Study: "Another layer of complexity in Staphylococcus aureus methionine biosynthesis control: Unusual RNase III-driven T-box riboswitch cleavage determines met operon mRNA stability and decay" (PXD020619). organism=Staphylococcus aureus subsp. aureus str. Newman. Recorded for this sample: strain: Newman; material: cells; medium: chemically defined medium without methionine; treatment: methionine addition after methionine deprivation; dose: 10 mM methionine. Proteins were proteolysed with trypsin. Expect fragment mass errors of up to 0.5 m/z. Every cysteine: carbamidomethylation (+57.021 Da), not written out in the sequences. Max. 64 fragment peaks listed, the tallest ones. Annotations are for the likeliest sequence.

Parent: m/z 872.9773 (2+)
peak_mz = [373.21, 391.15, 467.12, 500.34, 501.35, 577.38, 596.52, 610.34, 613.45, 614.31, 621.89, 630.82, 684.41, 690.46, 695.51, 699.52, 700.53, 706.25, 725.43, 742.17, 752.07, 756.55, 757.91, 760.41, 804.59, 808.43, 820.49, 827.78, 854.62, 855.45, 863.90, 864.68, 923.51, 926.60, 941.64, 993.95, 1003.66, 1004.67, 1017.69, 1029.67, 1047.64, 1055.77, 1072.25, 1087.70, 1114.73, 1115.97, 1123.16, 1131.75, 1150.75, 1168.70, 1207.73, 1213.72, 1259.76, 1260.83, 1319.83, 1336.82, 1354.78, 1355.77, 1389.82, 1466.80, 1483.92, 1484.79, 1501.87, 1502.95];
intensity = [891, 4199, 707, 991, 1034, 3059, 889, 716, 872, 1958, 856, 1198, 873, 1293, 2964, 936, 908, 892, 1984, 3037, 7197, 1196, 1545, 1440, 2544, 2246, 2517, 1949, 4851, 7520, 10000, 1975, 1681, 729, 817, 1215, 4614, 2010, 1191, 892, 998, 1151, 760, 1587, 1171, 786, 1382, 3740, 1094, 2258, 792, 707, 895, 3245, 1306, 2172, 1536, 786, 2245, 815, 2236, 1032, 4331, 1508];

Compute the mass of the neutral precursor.
With 1.00728 as the proton mass, (m/z − 1.00728) × 2 = 1743.940 Da.

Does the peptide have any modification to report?
No, nothing to report.

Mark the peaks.
373.21 = y3-H2O, 391.15 = y3, 577.38 = y5, 614.31 = b5, 690.46 = y6, 695.51 = y12^2, 725.43 = b6-NH3, 752.07 = y13^2, 804.59 = y7, 808.43 = y14^2, 863.90 = precursor-H2O^2, 923.51 = b8-H2O, 941.64 = b8, 1003.66 = y9, 1004.67 = y9 iso1, 1114.73 = y10-NH3, 1131.75 = y10, 1150.75 = b10-H2O, 1168.70 = b10, 1260.83 = y11, 1336.82 = b12-H2O, 1354.78 = b12, 1355.77 = b12 iso1, 1389.82 = y12, 1483.92 = b13-H2O, 1501.87 = b13

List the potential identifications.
{"EILEEQKANISVFPK": "99%"}